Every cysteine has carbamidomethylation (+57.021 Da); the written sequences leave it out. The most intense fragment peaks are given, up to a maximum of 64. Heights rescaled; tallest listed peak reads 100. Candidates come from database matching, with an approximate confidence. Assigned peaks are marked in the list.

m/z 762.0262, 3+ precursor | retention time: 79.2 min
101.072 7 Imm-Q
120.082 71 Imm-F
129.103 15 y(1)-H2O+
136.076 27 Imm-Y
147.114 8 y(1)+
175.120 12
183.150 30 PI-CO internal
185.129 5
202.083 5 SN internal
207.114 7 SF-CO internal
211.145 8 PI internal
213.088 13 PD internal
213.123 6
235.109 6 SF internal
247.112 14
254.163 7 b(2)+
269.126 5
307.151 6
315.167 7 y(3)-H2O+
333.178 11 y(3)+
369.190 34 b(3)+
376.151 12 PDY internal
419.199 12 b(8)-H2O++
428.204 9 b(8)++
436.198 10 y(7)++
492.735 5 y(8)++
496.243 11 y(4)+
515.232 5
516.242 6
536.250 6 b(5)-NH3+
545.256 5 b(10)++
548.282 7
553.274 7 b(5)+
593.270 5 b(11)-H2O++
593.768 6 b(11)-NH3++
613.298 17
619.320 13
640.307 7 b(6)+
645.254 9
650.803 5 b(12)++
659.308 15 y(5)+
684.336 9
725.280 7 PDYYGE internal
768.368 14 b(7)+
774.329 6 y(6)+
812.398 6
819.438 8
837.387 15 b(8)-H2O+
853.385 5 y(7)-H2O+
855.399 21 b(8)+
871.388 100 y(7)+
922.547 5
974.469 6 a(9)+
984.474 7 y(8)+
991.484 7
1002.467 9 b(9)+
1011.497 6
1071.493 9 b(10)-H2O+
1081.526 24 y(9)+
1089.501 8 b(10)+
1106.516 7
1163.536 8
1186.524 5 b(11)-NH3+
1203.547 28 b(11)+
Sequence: RPDPSSQSFSNPIPDYYGEK
How sure: confident
Lower-ranked matches: -
Mods: none
Elemental formula: C101H146N26O35
Theoretical neutral mass: 2283.0444 Da
Precursor mass error: +5.4 ppm
Intensity explained: 80%
Bond coverage: 16 of 19
Species: Candida albicans

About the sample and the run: Biological source: Candida albicans. Sample conditions: material: isolated mitochondria; extract: FASP trypsin digest. Protein digestion was performed with trypsin. Peptides were fragmented with HCD and the spectra were recorded on LTQ Orbitrap Elite.